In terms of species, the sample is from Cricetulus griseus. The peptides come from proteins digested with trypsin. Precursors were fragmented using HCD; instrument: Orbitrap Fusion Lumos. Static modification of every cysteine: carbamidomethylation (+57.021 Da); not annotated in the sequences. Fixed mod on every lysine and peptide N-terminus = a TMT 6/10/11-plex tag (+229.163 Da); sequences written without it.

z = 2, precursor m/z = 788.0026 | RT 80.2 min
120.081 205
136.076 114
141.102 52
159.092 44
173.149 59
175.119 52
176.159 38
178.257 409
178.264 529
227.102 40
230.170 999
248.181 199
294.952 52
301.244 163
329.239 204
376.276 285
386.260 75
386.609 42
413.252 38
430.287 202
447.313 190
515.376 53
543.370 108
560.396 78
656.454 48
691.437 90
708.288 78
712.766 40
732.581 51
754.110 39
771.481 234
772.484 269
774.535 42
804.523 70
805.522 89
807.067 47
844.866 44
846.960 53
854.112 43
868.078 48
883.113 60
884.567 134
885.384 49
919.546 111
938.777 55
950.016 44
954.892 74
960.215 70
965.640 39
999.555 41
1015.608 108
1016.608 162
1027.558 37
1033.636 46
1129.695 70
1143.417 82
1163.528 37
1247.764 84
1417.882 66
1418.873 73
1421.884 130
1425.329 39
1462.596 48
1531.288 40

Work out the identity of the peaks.
y1 +K = 376.276; y2 +A = 447.313; y3 +I = 560.396; y4 +M = 691.437; y5 +I = 804.523; y6 +D = 919.546; b1 +V = 329.239; b2 +T = 430.287; b3 +L = 543.370; b4 +L = 656.454; b5 +D = 771.481; b6 +I = 884.567; b7 +M = 1015.608; a1 = 301.244; a3 = 515.376; whole tag = 230.170

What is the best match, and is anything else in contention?
VTLLDIMIAK (confidence 0.99)

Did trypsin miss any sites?
No, none.

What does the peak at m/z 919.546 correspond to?
The signal at m/z 919.546 is annotated y6: the last 6 residues (DIMIAK), charge 1+.

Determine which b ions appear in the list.
b1, b2, b3, b4, b5, b6 and b7.

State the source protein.
Ataxin-10 (Atxn10, A0A9J7F631), residues 244 to 253; number of other genes with the same peptide: 1.